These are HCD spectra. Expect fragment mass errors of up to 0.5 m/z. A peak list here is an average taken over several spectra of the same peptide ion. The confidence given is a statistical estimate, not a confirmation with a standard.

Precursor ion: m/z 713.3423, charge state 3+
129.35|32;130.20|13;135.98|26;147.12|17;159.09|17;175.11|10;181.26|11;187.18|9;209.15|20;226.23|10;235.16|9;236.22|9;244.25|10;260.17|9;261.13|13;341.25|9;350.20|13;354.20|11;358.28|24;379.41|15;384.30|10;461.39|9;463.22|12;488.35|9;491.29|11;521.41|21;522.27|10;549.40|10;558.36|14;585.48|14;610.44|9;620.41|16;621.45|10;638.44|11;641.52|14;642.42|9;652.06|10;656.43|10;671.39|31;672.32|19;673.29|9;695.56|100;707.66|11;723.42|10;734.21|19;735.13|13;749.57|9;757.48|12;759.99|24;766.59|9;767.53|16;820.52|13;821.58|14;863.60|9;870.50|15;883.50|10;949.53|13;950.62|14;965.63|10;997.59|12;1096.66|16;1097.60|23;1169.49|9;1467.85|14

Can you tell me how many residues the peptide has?
Number of residues: 18.

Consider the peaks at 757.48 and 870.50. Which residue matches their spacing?
The spacing of 113.02 matches leucine or isoleucine (L/I), whose residue mass is 113.08.

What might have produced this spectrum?
  TDHHFEMVDGVIHVYPNK (confidence 99%)

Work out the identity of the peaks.
147.12: y1, 261.13: y2, 358.28: y3, 521.41: y4, 620.41: y5, 757.48: y6, 379.41: y6++, 870.50: y7, 641.52: y16+++, 354.20: b3, 491.29: b4, 638.44: b5, 767.53: b6, 384.30: b6++, 997.59: b8, 1169.49: b10, 585.48: b10++, 461.39: b12+++, 759.99: b13++, 129.35: y1-H2O, 244.25: y2-NH3, 341.25: y3-NH3, 463.22: a4, 707.66: p-H2O+++, 135.98: immonium Y, 522.27: y4 isotope